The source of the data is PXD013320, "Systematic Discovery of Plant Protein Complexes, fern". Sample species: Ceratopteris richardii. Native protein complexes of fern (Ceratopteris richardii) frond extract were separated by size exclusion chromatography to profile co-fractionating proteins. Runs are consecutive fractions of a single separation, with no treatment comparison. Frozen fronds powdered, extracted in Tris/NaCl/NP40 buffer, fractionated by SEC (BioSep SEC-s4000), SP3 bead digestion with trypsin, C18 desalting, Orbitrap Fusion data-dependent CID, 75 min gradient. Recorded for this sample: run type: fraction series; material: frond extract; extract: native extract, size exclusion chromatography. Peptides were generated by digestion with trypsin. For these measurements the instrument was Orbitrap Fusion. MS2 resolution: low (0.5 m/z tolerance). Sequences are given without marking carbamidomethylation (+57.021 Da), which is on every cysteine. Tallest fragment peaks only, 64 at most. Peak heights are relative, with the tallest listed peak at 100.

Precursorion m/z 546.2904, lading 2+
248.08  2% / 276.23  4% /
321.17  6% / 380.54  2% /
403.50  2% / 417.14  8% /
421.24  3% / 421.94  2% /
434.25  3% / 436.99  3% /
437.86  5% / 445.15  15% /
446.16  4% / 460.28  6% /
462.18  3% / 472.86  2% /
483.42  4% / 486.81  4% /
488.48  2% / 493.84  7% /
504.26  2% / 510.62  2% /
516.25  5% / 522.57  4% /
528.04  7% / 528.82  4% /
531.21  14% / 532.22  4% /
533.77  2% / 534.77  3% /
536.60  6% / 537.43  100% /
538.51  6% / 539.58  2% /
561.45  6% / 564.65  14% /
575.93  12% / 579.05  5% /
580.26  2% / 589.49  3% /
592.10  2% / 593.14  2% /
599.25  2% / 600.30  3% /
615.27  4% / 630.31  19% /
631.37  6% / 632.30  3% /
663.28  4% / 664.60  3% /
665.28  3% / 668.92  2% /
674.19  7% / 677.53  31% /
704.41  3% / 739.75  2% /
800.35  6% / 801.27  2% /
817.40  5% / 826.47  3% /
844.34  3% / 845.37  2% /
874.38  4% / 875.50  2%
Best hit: QYGIVAPDTK
Estimated confidence: confident
Alternative assignments: none close
Precursor mass error: +0.3 ppm
Intensity explained: 48%
Bonds covered: 5 of 9
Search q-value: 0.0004
Taxon: Ceratopteris richardii
Neutral mass: 1090.566 Da
Peak annotations:
248.08 → y2
321.17 → a3
434.25 → a4
445.15 → b4-NH3
446.16 → b4-NH3 13C
460.28 → y4
462.18 → b4
531.21 → y5
532.22 → y5 13C
537.43 → prec-H2O²⁺
615.27 → b6-NH3
630.31 → y6
631.37 → y6 13C
800.35 → y8
801.27 → y8 13C
826.47 → b8-H2O
844.34 → b8